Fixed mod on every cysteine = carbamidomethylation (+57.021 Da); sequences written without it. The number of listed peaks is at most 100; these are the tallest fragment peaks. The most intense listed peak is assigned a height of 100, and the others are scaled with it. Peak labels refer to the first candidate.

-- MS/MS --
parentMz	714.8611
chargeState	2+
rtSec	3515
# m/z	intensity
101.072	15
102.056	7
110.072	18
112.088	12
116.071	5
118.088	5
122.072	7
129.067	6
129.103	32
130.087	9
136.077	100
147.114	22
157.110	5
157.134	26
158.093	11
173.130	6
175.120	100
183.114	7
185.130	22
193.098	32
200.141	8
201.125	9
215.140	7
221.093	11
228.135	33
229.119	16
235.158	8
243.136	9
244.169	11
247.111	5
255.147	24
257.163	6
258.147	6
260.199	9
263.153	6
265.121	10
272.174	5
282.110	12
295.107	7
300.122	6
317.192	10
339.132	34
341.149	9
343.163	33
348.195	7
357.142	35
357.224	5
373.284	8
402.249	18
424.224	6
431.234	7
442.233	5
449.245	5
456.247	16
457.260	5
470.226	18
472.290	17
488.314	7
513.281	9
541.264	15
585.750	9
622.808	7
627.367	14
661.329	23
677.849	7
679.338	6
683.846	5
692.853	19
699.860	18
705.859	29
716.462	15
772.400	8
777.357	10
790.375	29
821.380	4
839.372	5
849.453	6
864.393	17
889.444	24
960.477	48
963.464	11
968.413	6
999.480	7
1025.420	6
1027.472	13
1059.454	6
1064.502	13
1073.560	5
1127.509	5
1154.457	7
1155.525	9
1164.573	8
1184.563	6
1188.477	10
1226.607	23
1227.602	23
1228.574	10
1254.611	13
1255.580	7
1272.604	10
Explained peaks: [(175.120, "y1"), (402.249, "y3"), (541.264, "y10++"), (622.808, "y11++"), (679.338, "y12++"), (185.130, "b2"), (348.195, "b3"), (449.245, "b4"), (1027.472, "b10"), (1155.525, "b11"), (1254.611, "b12"), (157.110, "y1-H2O"), (158.093, "y1-NH3"), (257.163, "y2-NH3"), (777.357, "y7-NH3"), (864.393, "y8-NH3"), (963.464, "y9-NH3"), (1064.502, "y10-NH3"), (1226.607, "y11-H2O"), (431.234, "b4-H2O"), (157.134, "a2"), (999.480, "a10"), (705.859, "p-H2O++"), (101.072, "immonium Q"), (112.088, "immonium R-NH3"), (136.077, "immonium Y"), (1227.602, "y11-H2O isotope")]
Proposed sequence: ALYTVSPGSEQVR + a sodium ion in place of a proton (+21.982 Da) (site open)
Probability: 90%
Protein match: Aconitate hydratase, mitochondrial (ACO1, P82611) | Organism: Candida albicans

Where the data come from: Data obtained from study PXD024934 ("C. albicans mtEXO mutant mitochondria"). Sample source (organism): Candida albicans. Recorded for this sample: material: isolated mitochondria; extract: FASP trypsin digest. Peptides were produced with trypsin as the protease. The instrument in this experiment was LTQ Orbitrap Elite; ions were fragmented by HCD.